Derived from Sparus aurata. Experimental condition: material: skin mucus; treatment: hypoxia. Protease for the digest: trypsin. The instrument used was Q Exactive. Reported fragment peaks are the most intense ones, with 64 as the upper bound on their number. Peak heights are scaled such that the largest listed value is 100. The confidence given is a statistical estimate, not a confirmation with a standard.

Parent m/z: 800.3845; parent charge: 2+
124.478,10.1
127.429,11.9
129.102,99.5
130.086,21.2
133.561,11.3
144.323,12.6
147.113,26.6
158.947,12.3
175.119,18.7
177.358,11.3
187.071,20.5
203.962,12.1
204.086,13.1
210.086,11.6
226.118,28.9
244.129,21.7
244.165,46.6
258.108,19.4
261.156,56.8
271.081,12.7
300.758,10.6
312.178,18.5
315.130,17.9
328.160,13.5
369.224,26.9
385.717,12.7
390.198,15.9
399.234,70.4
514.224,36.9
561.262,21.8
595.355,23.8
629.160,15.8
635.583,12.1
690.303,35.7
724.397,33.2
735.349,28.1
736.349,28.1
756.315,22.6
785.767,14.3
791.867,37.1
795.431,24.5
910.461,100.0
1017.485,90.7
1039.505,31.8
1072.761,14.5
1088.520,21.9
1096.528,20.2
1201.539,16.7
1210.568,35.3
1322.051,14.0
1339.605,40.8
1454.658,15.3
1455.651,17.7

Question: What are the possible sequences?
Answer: RLEPVEADEGNENK [99%]

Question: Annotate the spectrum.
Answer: 147.113 is y1+; 261.156 is y2+; 390.198 is y3+; 561.262 is y5+; 690.303 is y6+; 1201.539 is y11+; 399.234 is b3+; 595.355 is b5+; 724.397 is b6+; 795.431 is b7+; 910.461 is b8+; 1039.505 is b9+; 1096.528 is b10+; 1210.568 is b11+; 1339.605 is b12+; 129.102 is y1-H2O+; 130.086 is y1-NH3+; 244.129 is y2-NH3+; 791.867 is precursor-NH3++; 187.071 is int. AD

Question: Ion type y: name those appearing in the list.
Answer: y1, y2, y3, y5, y6 and y11.

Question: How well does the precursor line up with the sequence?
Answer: m/z calculated: 800.3841. Resulting error: +0.5 ppm.